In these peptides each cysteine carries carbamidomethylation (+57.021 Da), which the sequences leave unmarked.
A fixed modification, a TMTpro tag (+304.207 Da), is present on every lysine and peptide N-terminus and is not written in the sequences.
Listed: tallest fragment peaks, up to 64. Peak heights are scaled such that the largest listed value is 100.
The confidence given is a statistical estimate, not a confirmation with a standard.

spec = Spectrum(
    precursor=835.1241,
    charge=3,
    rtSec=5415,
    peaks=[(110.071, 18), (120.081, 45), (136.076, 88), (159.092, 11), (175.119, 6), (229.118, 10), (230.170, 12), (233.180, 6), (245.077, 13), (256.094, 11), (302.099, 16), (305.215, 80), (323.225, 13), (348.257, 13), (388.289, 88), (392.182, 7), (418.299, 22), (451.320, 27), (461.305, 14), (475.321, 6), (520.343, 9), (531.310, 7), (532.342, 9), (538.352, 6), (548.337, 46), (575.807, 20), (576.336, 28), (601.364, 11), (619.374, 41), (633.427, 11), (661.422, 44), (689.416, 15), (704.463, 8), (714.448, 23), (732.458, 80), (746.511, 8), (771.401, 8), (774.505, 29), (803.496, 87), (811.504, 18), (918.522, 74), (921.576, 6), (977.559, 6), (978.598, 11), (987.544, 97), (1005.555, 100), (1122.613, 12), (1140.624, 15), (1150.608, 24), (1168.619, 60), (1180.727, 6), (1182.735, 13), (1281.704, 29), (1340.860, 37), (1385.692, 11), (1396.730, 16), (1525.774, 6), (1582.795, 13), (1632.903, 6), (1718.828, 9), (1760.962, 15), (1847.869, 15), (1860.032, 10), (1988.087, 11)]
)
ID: LGGSLADSYLDEGFLLD[Dehydrated]K
Confidence: 90%
Modified residues: dehydration on D17 | Formula: C102[13C]14H181N21[15N]4O35 | Theoretical neutral mass: 2502.3503 Da | Bonds covered: 17 of 17 | Protein match: T-complex protein 1 subunit beta (Cct2, Q5XIM9) | Location: 205-222 | Species: Rattus norvegicus | Order taken from the database: none
Ions assigned: 1005.555 -> b8 | 987.544 -> b8-H2O | 136.076 -> imm. Y | 803.496 -> b6 | 305.215 -> cleaved tag | 732.458 -> b5 | 918.522 -> b7 | 1168.619 -> b9 | 548.337 -> y2 | 120.081 -> imm. F | 661.422 -> y3 | 619.374 -> b4 | 774.505 -> y4 | 1281.704 -> b10 | 451.320 -> y1 | 1150.608 -> b9-H2O | 714.448 -> b5-H2O | 418.299 -> b1 | 302.099 -> DEG internal | 1396.730 -> b11 | 1140.624 -> a9 | 245.077 -> DE internal | 1582.795 -> b13 | 601.364 -> b4-H2O | 978.598 -> y6 | 229.118 -> LD internal | 532.342 -> b3 | 704.463 -> a5 | 531.310 -> y2-NH3 | 392.182 -> YLD internal | 977.559 -> a8 | 475.321 -> b2 | 921.576 -> y5 | 1525.774 -> b12

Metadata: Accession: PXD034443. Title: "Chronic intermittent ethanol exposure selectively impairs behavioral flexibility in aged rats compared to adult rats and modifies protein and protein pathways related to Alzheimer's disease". The sample was sourced from Rattus norvegicus. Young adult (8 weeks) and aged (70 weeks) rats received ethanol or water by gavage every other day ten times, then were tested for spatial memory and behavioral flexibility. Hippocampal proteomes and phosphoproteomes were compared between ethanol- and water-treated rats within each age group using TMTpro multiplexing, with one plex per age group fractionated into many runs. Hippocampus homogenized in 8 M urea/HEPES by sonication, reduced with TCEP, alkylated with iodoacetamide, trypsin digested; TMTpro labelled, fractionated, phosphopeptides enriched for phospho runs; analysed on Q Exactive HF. Recorded for this sample: material: hippocampus; time: aged (70 weeks old at start); tmt mix: ethanol gavage and water gavage rats; fraction: 6. Digestion of the proteins employed trypsin. Mass spectrometer: Q Exactive HF.